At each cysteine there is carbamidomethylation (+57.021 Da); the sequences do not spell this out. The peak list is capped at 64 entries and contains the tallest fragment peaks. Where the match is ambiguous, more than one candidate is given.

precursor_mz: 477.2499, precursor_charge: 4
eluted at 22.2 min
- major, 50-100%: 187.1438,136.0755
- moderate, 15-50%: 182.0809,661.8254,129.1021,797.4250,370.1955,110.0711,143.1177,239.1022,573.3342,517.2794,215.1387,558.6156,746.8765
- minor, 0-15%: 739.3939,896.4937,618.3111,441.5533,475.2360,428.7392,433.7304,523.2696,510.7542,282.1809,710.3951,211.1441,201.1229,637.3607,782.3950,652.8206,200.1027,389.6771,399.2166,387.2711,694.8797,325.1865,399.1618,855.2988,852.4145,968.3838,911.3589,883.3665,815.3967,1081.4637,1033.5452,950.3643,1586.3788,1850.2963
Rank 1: TLQAGLSSN(deam)HVSHGEVLR (95%)
Mods: deamidation on N9; Chemical formula: C80H132N26O28; Calculated mass: 1904.9704 Da; Mass error: +0.0 ppm; Intensity explained: 50%; Cleavages seen: 11 of 17; Order taken from the database: T1-L2, G5-L6, S8-N9, G14-E15, V16-R18
Peak annotations:
- y3, 387.2711
- y5, 573.3342
- y6, 710.3951
- y7, 797.4250
- y7 2+, 399.2166
- y8, 896.4937
- y9, 1033.5452
- y9 2+, 517.2794
- y11 2+, 618.3111
- y12 2+, 661.8254
- y12 3+, 441.5533
- y14 2+, 746.8765
- y15 2+, 782.3950
- b2, 215.1387
- y12-H2O 2+, 652.8206
- b3-H2O, 325.1865
- a2, 187.1438
- internal QA, 200.1027
- internal LS, 201.1229
- Imm-H, 110.0711

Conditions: The origin of the sample is Homo sapiens. The protease here was trypsin. Dissociation method: HCD.